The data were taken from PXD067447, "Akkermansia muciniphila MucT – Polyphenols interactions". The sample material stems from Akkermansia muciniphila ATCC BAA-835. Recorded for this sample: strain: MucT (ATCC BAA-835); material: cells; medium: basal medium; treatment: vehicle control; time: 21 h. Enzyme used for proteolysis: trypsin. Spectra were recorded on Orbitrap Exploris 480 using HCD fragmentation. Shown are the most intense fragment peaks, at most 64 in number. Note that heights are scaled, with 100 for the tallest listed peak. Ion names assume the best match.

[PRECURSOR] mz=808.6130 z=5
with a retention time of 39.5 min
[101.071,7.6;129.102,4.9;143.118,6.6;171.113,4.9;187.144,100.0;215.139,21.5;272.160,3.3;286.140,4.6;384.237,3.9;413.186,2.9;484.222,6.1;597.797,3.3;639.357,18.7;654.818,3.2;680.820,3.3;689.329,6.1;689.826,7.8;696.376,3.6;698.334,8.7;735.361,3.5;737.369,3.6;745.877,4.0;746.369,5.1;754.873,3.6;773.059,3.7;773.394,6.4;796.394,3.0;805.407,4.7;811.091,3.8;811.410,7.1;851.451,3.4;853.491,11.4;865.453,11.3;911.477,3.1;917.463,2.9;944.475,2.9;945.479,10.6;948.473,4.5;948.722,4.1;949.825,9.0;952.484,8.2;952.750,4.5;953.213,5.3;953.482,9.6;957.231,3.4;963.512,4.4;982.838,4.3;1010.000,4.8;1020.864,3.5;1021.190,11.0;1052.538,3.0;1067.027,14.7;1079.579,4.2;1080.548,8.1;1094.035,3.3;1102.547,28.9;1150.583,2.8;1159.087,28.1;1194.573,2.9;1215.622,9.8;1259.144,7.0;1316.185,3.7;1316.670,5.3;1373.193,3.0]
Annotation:
- 413.186: y3 +YCK
- 484.222: y4 +A
- 696.376: y6 +LV
- 811.410: y7 +D
- 1052.538: y9 +LQ
- 851.451: y14²⁺
- 945.479: y16²⁺ +GM
- 1010.000: y17²⁺ +E
- 1067.027: y18²⁺ +N
- 1102.547: y19²⁺ +A
- 735.361: y19³⁺
- 1159.087: y20²⁺ +L
- 773.059: y20³⁺
- 1215.622: y21²⁺ +L
- 1259.144: y22²⁺ +S
- 1316.185: y23²⁺ +N
- 1373.193: y24²⁺ +N
- 215.139: b2 +TI
- 272.160: b3 +G
- 853.491: b9
- 1079.579: b11 +PE
- 805.407: b16²⁺
- 953.482: b27³⁺
- 129.102: y1-H2O
- 1094.035: y19-NH3²⁺
- 1150.583: y20-NH3²⁺
- 796.394: b16-H2O²⁺
- 187.144: a2
- 143.118: IG-CO internal
- 171.113: IG internal
- 384.237: GAVR internal
- 101.071: Q immonium
- 773.394: y20³⁺+i
Putative peptide: TIGAVRPSAPESQNNSLLANEGMYTKKELQDLVAYCK (firm, 99%)
Modified residues: none; Mass error: +2.4 ppm; Share of listed intensity explained: 66%; Bond coverage: 20 of 36; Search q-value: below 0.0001; Organism: Akkermansia muciniphila; Observed mass: 4038.029 Da; Residues whose order the peaks leave open: T1-I2, A4-A9, P10-E11, S12-Q13, G22-M23, Y24-K27, L29-Q30, L32-V33, Y35-K37